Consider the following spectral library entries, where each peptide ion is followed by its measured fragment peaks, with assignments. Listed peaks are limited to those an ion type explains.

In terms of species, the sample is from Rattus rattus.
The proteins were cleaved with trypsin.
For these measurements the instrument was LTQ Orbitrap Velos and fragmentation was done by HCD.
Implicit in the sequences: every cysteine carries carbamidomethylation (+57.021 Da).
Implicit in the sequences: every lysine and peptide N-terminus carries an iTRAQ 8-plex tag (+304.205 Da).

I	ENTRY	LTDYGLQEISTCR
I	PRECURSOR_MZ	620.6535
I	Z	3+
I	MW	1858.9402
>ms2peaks
101.07;0.153 <Q immonium>
102.06;0.098 <E immonium>
112.09;0.112 <R-NH3 immonium>
133.04;0.093 <C(cam) immonium>
136.08;0.630 <Y immonium>
143.12;0.112 <internal GL-CO>
158.09;0.166 <y1-NH3+>
171.11;0.044 <internal GL>
173.13;0.058 <internal IS-CO>
175.12;0.690 <y1+>
201.12;0.051 <internal IS>
215.14;0.090 <internal EI-CO>
217.08;0.050 <internal TD>
230.11;0.076 <internal QE-CO>
240.10;0.099 <internal QE-H2O>
243.13;0.056 <internal EI>
258.11;0.115 <internal QE>
262.09;0.061 <internal TC>
305.21;0.199 <tag ion>
312.16;0.068 <internal EIS-H2O>
318.12;0.241 <y2-NH3+>
330.16;0.041 <internal EIS>
335.15;0.110 <y2+>
390.30;0.121 <a1+>
418.19;0.053 <y3-H2O+>
418.29;0.681 <b1+>
419.17;0.066 <y3-NH3+>
436.20;0.134 <y3+>
438.21;0.052 <y7-H2O++>
501.33;0.102 <b2-H2O+>
505.22;0.039 <y4-H2O+>
506.20;0.050 <y4-NH3+>
519.34;0.114 <b2+>
523.23;0.521 <y4+>
616.36;0.161 <b3-H2O+>
634.37;1.000 <b3+>
636.32;0.321 <y5+>
747.34;0.055 <y6-H2O+>
765.36;0.220 <y6+>
769.44;0.078 <a4+>
797.43;0.149 <b4+>
836.45;0.053 <b5-H2O+>
854.45;0.570 <b5+>
876.39;0.138 <y7-NH3+>
893.41;0.143 <y7+>
939.54;0.052 <a6+>
967.54;0.073 <b6+>
END
Match confidence: almost certain, 99%

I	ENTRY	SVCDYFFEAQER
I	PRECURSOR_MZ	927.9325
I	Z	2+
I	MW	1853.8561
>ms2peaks
101.07;0.064 <Q immonium>
112.09;0.102 <R-NH3 immonium>
133.04;0.175 <C(cam) immonium>
136.08;0.375 <Y immonium>
158.09;0.351 <y1-NH3+>
175.12;1.000 <y1+>
287.14;0.172 <y2-NH3+>
304.16;0.152 <y2+>
305.21;0.080 <tag ion>
311.14;0.291 <internal EAQ-H2O>
329.15;0.095 <internal EAQ>
348.16;0.117 <internal FEA>
364.25;0.127 <a1+>
375.13;0.126 <internal VCD>
392.24;0.753 <b1+>
415.19;0.069 <y3-NH3+>
424.19;0.106 <internal FFE>
426.16;0.093 <internal DYF>
432.22;0.097 <y3+>
439.13;0.448 <internal CDY>
463.32;0.156 <a2+>
473.30;0.108 <b2-H2O+>
486.23;0.076 <y4-NH3+>
491.31;0.158 <b2+>
503.26;0.662 <y4+>
586.20;0.054 <internal CDYF>
632.30;0.120 <y5+>
651.34;0.068 <b3+>
748.36;0.060 <b4-H2O+>
766.37;0.518 <b4+>
779.37;0.149 <y6+>
1076.50;0.061 <b6+>
1089.50;0.245 <y8+>
END
Match confidence: almost certain, 99%

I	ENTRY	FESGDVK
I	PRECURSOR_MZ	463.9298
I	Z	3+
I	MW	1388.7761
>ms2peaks
102.06;0.203 <E immonium>
260.09;0.140 <internal SGD>
305.21;0.191 <tag ion>
424.28;0.204 <a1+>
451.31;1.000 <y1+>
452.28;0.672 <b1+>
550.38;0.113 <y2+>
553.33;0.099 <a2+>
581.32;0.295 <b2+>
650.34;0.026 <b3-H2O+>
665.41;0.029 <y3+>
668.35;0.036 <b3+>
725.37;0.042 <b4+>
822.39;0.021 <b5-H2O+>
840.40;0.244 <b5+>
END
Match confidence: almost certain, 99%

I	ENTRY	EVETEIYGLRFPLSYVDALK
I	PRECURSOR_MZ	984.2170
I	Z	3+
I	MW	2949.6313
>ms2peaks
102.06;0.041 <E immonium>
136.08;0.286 <Y immonium>
280.17;0.035 <internal PLS-H2O>
286.14;0.026 <internal VDA>
298.18;0.050 <internal PLS>
305.21;0.075 <tag ion>
334.17;0.024 <internal IYG>
342.13;0.032 <internal ETE-H2O>
360.14;0.023 <internal ETE>
406.26;0.103 <a1+>
434.25;1.000 <b1+>
451.32;0.296 <y1+>
505.33;0.103 <a2+>
506.34;0.025 <a2+ 13C>
533.32;0.206 <b2+>
564.40;0.046 <y2+>
634.37;0.025 <a3+>
635.44;0.102 <y3+>
662.36;0.198 <b3+>
745.40;0.045 <b4-H2O+>
747.91;0.030 <b10++>
748.41;0.041 <b10++ 13C>
750.46;0.032 <y4+>
763.41;0.061 <b4+>
864.46;0.030 <a5+>
874.45;0.049 <b5-H2O+>
892.45;0.235 <b5+>
961.02;0.045 <b14-H2O++>
970.03;0.034 <b14++>
1005.54;0.111 <b6+>
1042.55;0.027 <b15-H2O++>
1051.55;0.025 <b15++>
1158.61;0.047 <b17++>
1168.61;0.041 <b7+>
END
Match confidence: almost certain, 99%

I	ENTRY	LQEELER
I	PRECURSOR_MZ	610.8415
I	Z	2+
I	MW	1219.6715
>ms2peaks
101.07;0.084 <Q immonium>
102.06;0.286 <E immonium>
112.09;0.132 <R-NH3 immonium>
158.09;0.280 <y1-NH3+>
175.12;1.000 <y1+>
286.15;0.034 <y2-H2O+>
287.14;0.126 <y2-NH3+>
304.16;0.113 <y2+>
305.21;0.082 <tag ion>
369.14;0.141 <internal QEE-H2O>
387.15;0.126 <internal QEE>
390.30;0.068 <a1+>
400.22;0.064 <y3-NH3+>
417.25;0.194 <y3+>
418.29;0.294 <b1+>
500.24;0.031 <internal QEEL>
528.28;0.048 <y4-H2O+>
657.32;0.027 <y5-H2O+>
675.40;0.058 <b3+>
786.37;0.034 <y6-NH3+>
END
Match confidence: almost certain, 99%

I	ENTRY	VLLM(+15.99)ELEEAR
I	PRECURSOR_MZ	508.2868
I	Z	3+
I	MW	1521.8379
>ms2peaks
102.05;0.083 <E immonium>
112.09;0.045 <R-NH3 immonium>
158.09;0.126 <y1-NH3+>
175.12;0.333 <y1+>
215.14;0.083 <internal EL-CO>
225.12;0.024 <internal EL-H2O>
229.13;0.084 <y2-NH3+>
241.08;0.049 <internal EE-H2O>
243.13;0.082 <internal EL>
246.16;0.370 <y2+>
259.09;0.062 <internal EE>
261.13;0.024 <internal LM(+15.99)>
277.09;0.054 <internal M(+15.99)E>
305.21;0.149 <tag ion>
354.17;0.023 <internal ELE-H2O>
357.19;0.021 <y3-H2O+>
372.18;0.023 <internal ELE>
375.20;0.120 <y3+>
376.28;0.125 <a1+>
390.17;0.029 <internal LM(+15.99)E>
404.28;1.000 <b1+>
486.23;0.049 <y4-H2O+>
489.37;0.074 <a2+>
504.24;0.207 <y4+>
517.36;0.599 <b2+>
602.45;0.033 <a3+>
617.32;0.178 <y5+>
630.45;0.194 <b3+>
728.36;0.083 <y6-H2O+>
746.37;0.168 <y6+>
777.48;0.022 <b4+>
829.40;0.153 <y7-CH4SO+>
906.53;0.058 <b5+>
942.49;0.029 <y8-CH4SO+>
END
Match confidence: almost certain, 99%